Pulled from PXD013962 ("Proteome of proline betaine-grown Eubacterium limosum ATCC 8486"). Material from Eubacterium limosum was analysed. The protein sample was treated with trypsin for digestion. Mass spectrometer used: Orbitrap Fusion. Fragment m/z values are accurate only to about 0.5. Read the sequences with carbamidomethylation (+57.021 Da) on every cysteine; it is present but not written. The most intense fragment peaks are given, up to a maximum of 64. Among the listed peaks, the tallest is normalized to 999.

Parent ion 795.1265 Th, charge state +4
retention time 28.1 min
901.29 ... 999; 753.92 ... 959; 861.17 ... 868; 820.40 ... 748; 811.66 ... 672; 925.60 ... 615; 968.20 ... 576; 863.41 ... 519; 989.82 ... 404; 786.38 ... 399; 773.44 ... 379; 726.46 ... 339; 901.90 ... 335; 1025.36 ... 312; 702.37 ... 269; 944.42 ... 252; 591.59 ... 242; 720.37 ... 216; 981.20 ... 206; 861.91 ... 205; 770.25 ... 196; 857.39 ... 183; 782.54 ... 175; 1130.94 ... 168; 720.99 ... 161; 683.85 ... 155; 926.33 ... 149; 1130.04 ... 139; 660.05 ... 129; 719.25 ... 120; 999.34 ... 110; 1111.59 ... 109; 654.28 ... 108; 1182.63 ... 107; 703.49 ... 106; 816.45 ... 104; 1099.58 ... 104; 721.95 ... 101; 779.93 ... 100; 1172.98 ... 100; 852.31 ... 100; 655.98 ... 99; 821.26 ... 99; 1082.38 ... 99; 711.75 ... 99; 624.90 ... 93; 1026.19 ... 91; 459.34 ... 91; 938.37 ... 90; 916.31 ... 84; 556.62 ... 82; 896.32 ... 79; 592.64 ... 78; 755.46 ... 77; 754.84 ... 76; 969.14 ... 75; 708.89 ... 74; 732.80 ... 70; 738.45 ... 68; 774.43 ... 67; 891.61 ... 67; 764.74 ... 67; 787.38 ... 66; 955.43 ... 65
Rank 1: EFAENEAKPIAQEVDEEERFPQETVDK [0.99]
Formula: C137H209N35O52
Monoisotopic mass: 3176.4786 Da
Precursor error: -0.5 ppm
Protein: Acyl-CoA dehydrogenase (B2M23_01180, A0AAC9W1U1)
Protein's organism: Eubacterium limosum
Order not fixed by the main ion series: E1-F2, A3-E6, A7-I10, D15-E16, E17-F20, P21-K27
Explained peaks:
901.29 ... 999 = b(16)^2+; 753.92 ... 959 = y(19)^3+ or y(12)^2+; 861.17 ... 868 = y(14)^2+; 820.40 ... 748 = y(21)^3+; 811.66 ... 672 = y(13)^2+; 925.60 ... 615 = y(15)^2+; 968.20 ... 576 = y(25)^3+; 863.41 ... 519 = y(22)^3+ or b(22)^3+; 989.82 ... 404 = y(16)^2+; 786.38 ... 399 = unknown; 773.44 ... 379 = b(7)-H2O; 726.46 ... 339 = unknown; 901.90 ... 335 = unknown; 1025.36 ... 312 = y(17)^2+; 702.37 ... 269 = unknown; 944.42 ... 252 = unknown; 591.59 ... 242 = y(5) or b(5); 720.37 ... 216 = b(6); 981.20 ... 206 = unknown; 861.91 ... 205 = unknown; 770.25 ... 196 = b(14)-H2O^2+; 857.39 ... 183 = unknown; 782.54 ... 175 = unknown; 1130.94 ... 168 = unknown; 720.99 ... 161 = unknown; 683.85 ... 155 = unknown; 926.33 ... 149 = unknown; 1130.04 ... 139 = unknown; 660.05 ... 129 = unknown; 719.25 ... 120 = unknown; 999.34 ... 110 = unknown; 1111.59 ... 109 = unknown; 654.28 ... 108 = unknown; 1182.63 ... 107 = unknown; 703.49 ... 106 = unknown; 816.45 ... 104 = y(7); 1099.58 ... 104 = unknown; 721.95 ... 101 = unknown; 779.93 ... 100 = unknown; 1172.98 ... 100 = unknown; 852.31 ... 100 = unknown; 655.98 ... 99 = unknown; 821.26 ... 99 = unknown; 1082.38 ... 99 = unknown; 711.75 ... 99 = unknown; 624.90 ... 93 = unknown; 1026.19 ... 91 = unknown; 459.34 ... 91 = b(4)-H2O; 938.37 ... 90 = unknown; 916.31 ... 84 = unknown; 556.62 ... 82 = unknown; 896.32 ... 79 = unknown; 592.64 ... 78 = unknown; 755.46 ... 77 = unknown; 754.84 ... 76 = unknown; 969.14 ... 75 = unknown; 708.89 ... 74 = unknown; 732.80 ... 70 = unknown; 738.45 ... 68 = unknown; 774.43 ... 67 = unknown; 891.61 ... 67 = a(8); 764.74 ... 67 = unknown; 787.38 ... 66 = unknown; 955.43 ... 65 = unknown